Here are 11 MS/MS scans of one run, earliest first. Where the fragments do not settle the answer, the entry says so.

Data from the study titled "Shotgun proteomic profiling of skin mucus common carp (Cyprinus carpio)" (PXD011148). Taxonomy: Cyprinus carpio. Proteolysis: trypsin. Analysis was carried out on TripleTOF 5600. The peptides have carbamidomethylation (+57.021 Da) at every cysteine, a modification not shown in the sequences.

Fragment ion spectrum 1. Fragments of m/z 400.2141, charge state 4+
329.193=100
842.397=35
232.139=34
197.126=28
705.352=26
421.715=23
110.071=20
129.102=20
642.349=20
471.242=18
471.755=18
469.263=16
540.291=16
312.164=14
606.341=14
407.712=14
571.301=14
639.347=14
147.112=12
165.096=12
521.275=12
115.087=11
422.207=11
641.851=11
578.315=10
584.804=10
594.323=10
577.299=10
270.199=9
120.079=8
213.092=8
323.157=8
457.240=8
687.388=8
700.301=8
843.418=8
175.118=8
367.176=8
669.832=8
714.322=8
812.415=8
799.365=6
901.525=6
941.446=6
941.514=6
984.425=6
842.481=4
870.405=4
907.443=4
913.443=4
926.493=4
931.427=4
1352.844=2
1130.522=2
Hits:
#1 KLDYGQHVVAGTPGR (prob. 99%)
PTMs: none; Theoretical neutral mass: 1596.8372 Da; Mass error: -6.2 ppm; Bonds covered: 8 of 14; Order not shown by the fragments: K1-G5, V9-G11
Interpreted peaks: {"110.071": "imm. H", "175.118": "y1", "232.139": "y2", "312.164": "y3-NH3", "329.193": "y3", "421.715": "b7(2+)", "471.242": "b8(2+)", "540.291": "y6-H2O", "577.299": "b5", "584.804": "b11(2+)", "639.347": "y7-H2O", "669.832": "y13-H2O(2+)", "705.352": "b6"}

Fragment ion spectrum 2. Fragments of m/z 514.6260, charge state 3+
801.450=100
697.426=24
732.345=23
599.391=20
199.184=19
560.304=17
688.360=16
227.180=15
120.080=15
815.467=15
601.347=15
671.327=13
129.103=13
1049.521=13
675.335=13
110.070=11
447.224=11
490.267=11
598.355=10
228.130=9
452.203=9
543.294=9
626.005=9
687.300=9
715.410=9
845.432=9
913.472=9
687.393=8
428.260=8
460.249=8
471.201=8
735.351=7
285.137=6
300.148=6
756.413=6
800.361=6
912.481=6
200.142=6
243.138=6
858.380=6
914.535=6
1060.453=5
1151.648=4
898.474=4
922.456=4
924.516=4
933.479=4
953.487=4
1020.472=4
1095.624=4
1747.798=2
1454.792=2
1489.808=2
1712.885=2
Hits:
#1 KVEAIGVLGDGDLQK (prob. 90%)
PTMs: none; Theoretical neutral mass: 1540.8461 Da; Mass error: +6.5 ppm; Bonds covered: 5 of 14; Order not shown by the fragments: K1-G6, G11-K15
Interpreted peaks: {"129.103": "y1-H2O", "243.138": "y4-H2O(2+)", "560.304": "y5", "598.355": "b6", "675.335": "y6", "697.426": "b7", "732.345": "y7", "845.432": "y8"}

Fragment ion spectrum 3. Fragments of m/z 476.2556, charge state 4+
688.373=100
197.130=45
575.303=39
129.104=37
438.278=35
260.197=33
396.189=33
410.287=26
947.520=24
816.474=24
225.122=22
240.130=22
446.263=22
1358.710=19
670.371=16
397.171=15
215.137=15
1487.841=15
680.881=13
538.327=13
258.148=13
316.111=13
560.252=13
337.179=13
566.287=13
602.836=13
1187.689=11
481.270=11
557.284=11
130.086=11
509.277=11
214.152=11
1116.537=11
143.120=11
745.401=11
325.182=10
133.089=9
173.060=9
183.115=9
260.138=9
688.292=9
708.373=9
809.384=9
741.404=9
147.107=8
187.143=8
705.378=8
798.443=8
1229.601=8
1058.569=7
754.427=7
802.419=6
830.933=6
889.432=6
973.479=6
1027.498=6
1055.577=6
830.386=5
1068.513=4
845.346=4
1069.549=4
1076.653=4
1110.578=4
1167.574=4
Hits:
#1 QLDGLGNEKMKLEGELK (prob. 99%)
PTMs: none; Theoretical neutral mass: 1900.9928 Da; Mass error: +0.3 ppm; Bonds covered: 8 of 16; Order not shown by the fragments: Q1-L2, D3-L5, G6-N7, E8-K9, K11-L12, G14-E15, L16-K17
Interpreted peaks: {"130.086": "y1-NH3", "214.152": "a2", "225.122": "b2-NH3", "260.197": "y2", "396.189": "b4-H2O", "397.171": "b4-NH3", "446.263": "y4", "509.277": "b5-H2O", "557.284": "y5-H2O", "566.287": "b6-H2O", "575.303": "y5", "602.836": "y10(2+)", "670.371": "y6-H2O", "688.373": "y12(2+)", "809.384": "b8-H2O", "816.474": "y7", "830.933": "y15(2+)", "947.520": "y8", "1068.513": "b10-H2O", "1358.710": "y12-NH3"}

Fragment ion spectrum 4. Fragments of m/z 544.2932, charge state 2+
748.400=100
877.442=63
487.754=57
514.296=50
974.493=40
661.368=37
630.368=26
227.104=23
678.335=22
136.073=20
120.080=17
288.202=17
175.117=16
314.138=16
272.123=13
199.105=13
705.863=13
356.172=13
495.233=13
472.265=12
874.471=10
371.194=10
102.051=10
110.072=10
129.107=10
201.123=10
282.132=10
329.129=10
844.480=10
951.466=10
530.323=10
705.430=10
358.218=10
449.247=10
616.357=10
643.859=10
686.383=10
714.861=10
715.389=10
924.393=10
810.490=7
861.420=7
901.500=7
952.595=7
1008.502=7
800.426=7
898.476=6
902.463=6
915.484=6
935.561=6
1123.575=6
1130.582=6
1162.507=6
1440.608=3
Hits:
#1 LPESFPELR (prob. 99%)
PTMs: none; Theoretical neutral mass: 1086.5710 Da; Mass error: +0.8 ppm; Bonds covered: 7 of 8; Order not shown by the fragments: P6-E7
Interpreted peaks: {"120.080": "imm. F", "175.117": "y1", "227.104": "internal-PE", "288.202": "y2", "487.754": "y8(2+)", "514.296": "y4", "661.368": "y5", "748.400": "y6", "877.442": "y7", "974.493": "y8"}

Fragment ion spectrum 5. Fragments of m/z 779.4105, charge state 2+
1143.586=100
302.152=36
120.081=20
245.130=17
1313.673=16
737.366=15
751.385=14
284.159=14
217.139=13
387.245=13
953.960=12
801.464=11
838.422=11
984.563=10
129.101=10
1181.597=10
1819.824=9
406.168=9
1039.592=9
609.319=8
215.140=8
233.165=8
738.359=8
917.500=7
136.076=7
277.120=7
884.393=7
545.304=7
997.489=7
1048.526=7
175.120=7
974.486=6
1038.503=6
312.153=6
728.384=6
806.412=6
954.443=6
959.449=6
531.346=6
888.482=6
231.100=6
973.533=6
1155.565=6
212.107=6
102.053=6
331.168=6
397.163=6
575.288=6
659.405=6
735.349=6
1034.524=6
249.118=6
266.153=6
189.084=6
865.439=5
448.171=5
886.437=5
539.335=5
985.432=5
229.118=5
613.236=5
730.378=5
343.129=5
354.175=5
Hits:
#1 IMGIPEEEQTGLLK (prob. 90%)
PTMs: none; Theoretical neutral mass: 1556.8120 Da; Mass error: -3.6 ppm; Bonds covered: 6 of 13; Order not shown by the fragments: I1-M2, P5-E6, T10-K14
Interpreted peaks: {"102.053": "imm. E", "129.101": "y1-H2O", "217.139": "a2", "245.130": "b2", "302.152": "b3", "531.346": "y5", "659.405": "y6", "917.500": "y8", "1143.586": "y10", "1313.673": "y12"}

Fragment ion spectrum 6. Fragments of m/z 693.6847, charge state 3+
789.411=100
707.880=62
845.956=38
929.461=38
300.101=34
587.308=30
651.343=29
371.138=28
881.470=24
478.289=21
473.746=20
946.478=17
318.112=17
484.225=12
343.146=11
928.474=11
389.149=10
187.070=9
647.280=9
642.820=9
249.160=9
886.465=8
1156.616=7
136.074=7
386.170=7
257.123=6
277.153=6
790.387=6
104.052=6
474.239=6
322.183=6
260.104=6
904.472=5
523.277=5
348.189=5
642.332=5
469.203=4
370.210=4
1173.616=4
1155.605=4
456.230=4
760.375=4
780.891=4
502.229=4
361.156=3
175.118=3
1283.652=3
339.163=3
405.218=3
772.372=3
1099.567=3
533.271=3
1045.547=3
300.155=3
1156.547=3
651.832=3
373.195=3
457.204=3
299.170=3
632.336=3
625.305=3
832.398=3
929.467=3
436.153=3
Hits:
#1 EGMALYLQGAVPANADRFR (prob. 99%)
PTMs: none; Theoretical neutral mass: 2078.0367 Da; Mass error: -2.1 ppm; Bonds covered: 12 of 18; Order not shown by the fragments: E1-G2, G9-A10, P12-D16
Interpreted peaks: {"104.052": "imm. M", "136.074": "imm. Y", "175.118": "y1", "187.070": "b2", "249.160": "internal-LY-CO", "257.123": "internal-QGA", "260.104": "internal-GMA", "277.153": "internal-LY", "299.170": "internal-LQG", "300.101": "b3-H2O", "318.112": "b3", "322.183": "y2", "348.189": "internal-ALY", "370.210": "internal-LQGA", "371.138": "b4-H2O", "389.149": "b4", "469.203": "internal-PANAD", "473.746": "y8(2+)", "474.239": "a5", "478.289": "y3", "484.225": "b5-H2O", "502.229": "b5", "523.277": "y9(2+)", "587.308": "y11(2+)", "625.305": "internal-PANADR", "642.332": "y12-H2O(2+)", "642.820": "y12-NH3(2+)", "647.280": "b6-H2O", "651.343": "y12(2+)", "707.880": "y13(2+)", "760.375": "b7-H2O", "780.891": "y14-NH3(2+)", "789.411": "y14(2+)", "832.398": "y7-NH3", "845.956": "y15(2+)", "881.470": "y16(2+)", "928.474": "y8-H2O", "929.461": "y8-NH3", "946.478": "y8", "1045.547": "y9", "1099.567": "y10-NH3", "1155.605": "y11-H2O", "1173.616": "y11", "1283.652": "b13-H2O"}

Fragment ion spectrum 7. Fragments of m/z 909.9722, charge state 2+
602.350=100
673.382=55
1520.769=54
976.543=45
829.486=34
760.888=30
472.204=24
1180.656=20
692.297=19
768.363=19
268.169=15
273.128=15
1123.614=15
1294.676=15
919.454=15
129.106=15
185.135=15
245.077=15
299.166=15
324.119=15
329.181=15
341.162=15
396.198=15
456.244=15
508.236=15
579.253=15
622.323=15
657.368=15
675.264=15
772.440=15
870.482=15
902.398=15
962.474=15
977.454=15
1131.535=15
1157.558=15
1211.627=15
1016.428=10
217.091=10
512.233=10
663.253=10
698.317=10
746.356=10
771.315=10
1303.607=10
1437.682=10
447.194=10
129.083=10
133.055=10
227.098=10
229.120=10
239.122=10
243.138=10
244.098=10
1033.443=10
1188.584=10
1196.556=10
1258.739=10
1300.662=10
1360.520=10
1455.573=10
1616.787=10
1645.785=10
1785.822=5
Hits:
#1 AINPENGFFGVAPGTSLK (prob. 90%)
PTMs: none; Theoretical neutral mass: 1817.9312 Da; Mass error: -0.7 ppm; Bonds covered: 6 of 17; Order not shown by the fragments: A1-N3, P4-E5, N6-G7, F9-V11, P13-K18
Interpreted peaks: {"299.166": "b3", "456.244": "internal-PGTSL", "508.236": "b5-NH3", "602.350": "y6", "673.382": "y7", "692.297": "internal-PENGFF", "760.888": "y15(2+)", "976.543": "y10", "1123.614": "y11", "1294.676": "y13", "1520.769": "y15", "1616.787": "y16-H2O"}

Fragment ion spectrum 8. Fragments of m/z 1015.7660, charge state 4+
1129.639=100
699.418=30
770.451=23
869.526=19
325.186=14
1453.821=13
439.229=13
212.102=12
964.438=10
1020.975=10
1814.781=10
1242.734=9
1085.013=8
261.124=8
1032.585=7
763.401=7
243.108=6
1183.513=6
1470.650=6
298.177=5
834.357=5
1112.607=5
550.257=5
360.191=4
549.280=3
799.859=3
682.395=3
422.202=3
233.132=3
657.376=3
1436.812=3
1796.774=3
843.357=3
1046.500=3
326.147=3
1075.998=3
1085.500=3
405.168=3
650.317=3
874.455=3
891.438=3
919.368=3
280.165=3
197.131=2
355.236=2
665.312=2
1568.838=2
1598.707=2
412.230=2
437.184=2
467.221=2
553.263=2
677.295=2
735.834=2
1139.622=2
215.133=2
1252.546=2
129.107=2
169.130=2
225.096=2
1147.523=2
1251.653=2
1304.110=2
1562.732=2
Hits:
#1 ITTMCSSHGAHSTVQSEILQPVQNPNLPYVAPISGGLR (prob. 90%)
PTMs: only the fixed ones; Theoretical neutral mass: 4059.0306 Da; Mass error: +1.1 ppm; Bonds covered: 14 of 37; Order not shown by the fragments: I1-H11, S12-V14, S16-E17, P21-N24, P25-N26, P32-R38
Interpreted peaks: {"197.131": "b2-H2O", "212.102": "internal-NP", "243.108": "internal-QN", "261.124": "internal-PY", "298.177": "b3-H2O", "325.186": "internal-QPV", "326.147": "internal-HST", "355.236": "internal-ILQ", "360.191": "internal-PYV", "439.229": "internal-PVQN", "677.295": "b13-H2O(2+)", "682.395": "y7-NH3", "699.418": "y7", "735.834": "b14(2+)", "770.451": "y8", "799.859": "b15(2+)", "834.357": "b16-H2O(2+)", "869.526": "y9", "964.438": "b18(2+)", "1020.975": "b19(2+)", "1032.585": "y10", "1075.998": "b20-H2O(2+)", "1085.013": "b20(2+)", "1112.607": "y11-NH3", "1129.639": "y11", "1183.513": "b11", "1242.734": "y12", "1304.110": "b24(2+)", "1436.812": "y14-NH3", "1453.821": "y14", "1470.650": "b14", "1598.707": "b15", "1796.774": "b17-H2O", "1814.781": "b17"}

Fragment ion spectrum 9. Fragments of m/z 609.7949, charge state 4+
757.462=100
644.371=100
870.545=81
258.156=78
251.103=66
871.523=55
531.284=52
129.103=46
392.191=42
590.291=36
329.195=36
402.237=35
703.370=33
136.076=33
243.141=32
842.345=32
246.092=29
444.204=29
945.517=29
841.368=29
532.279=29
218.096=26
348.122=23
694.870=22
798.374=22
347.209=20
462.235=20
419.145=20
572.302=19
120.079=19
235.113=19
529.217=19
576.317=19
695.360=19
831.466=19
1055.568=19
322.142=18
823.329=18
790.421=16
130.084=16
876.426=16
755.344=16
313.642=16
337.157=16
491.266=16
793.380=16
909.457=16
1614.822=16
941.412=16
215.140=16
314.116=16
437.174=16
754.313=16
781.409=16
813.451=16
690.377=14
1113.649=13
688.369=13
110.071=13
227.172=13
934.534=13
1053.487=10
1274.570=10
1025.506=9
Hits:
#1 DYSAYYATISDLQNKIQDATR (prob. 90%)
PTMs: none; Theoretical neutral mass: 2435.1605 Da; Mass error: -4.1 ppm; Bonds covered: 8 of 20; Order not shown by the fragments: D1-A4, Y5-I9, S10-Q13, A19-R21
Interpreted peaks: {"136.076": "imm. Y", "251.103": "a2", "258.156": "y2-H2O", "322.142": "internal-YSA", "329.195": "y3-H2O", "347.209": "y3", "348.122": "b3-H2O", "437.174": "b4", "462.235": "y4", "590.291": "y5", "694.870": "y12(2+)", "703.370": "y6", "813.451": "y7-H2O", "831.466": "y7", "945.517": "y8", "1055.568": "y9-H2O"}

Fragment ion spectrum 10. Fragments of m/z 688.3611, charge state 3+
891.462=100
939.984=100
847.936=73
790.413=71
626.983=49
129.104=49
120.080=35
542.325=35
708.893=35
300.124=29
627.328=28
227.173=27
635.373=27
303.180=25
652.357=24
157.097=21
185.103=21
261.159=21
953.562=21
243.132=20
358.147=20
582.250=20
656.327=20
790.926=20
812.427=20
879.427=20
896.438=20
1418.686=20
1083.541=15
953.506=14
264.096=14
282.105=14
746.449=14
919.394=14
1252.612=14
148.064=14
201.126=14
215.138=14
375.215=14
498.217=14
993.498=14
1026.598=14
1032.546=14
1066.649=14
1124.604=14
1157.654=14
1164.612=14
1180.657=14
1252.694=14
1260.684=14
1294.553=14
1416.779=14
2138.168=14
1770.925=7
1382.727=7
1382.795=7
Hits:
#1 LAPSDYFGEIALLMNRPR (prob. 90%)
PTMs: none; Theoretical neutral mass: 2062.0670 Da; Mass error: -2.7 ppm; Bonds covered: 6 of 17; Order not shown by the fragments: L1-A2, F7-M14, N15-R18
Interpreted peaks: {"120.080": "imm. F", "542.325": "y4", "656.327": "y5-NH3", "708.893": "y12(2+)", "790.413": "y13(2+)", "847.936": "y14(2+)", "891.462": "y15(2+)", "939.984": "y16(2+)", "1252.694": "y11-NH3", "1416.779": "y12"}

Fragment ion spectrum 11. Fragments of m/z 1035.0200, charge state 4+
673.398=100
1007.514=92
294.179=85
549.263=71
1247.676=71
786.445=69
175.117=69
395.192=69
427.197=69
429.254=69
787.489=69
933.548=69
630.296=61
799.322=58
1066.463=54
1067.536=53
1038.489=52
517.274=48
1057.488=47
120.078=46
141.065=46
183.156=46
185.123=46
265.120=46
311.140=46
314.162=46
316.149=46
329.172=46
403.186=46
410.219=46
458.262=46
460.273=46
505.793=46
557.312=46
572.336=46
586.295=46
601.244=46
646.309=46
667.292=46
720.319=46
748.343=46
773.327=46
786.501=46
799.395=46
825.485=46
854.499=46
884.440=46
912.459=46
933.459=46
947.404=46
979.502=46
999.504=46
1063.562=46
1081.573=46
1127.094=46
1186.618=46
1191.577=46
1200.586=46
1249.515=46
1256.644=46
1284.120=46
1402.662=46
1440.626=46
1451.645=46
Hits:
#1 QQGIQEDLIQSDAQALFAAGEQKFGTDEGQFITILGNR (prob. 30%)
#2 QQGLQEDLIQSDAQALFAAGEQKFGTDEGQFITILGNR (prob. 30%)
The I/L forms fit the peaks equally well.
Interpreted peaks for the leading candidate: {"120.078": "imm. F", "175.117": "y1", "667.292": "b6-NH3", "673.398": "y6", "933.548": "y8", "1007.514": "b9-H2O", "1191.577": "y22-NH3(2+)", "1247.676": "y11", "1256.644": "y23(2+)"}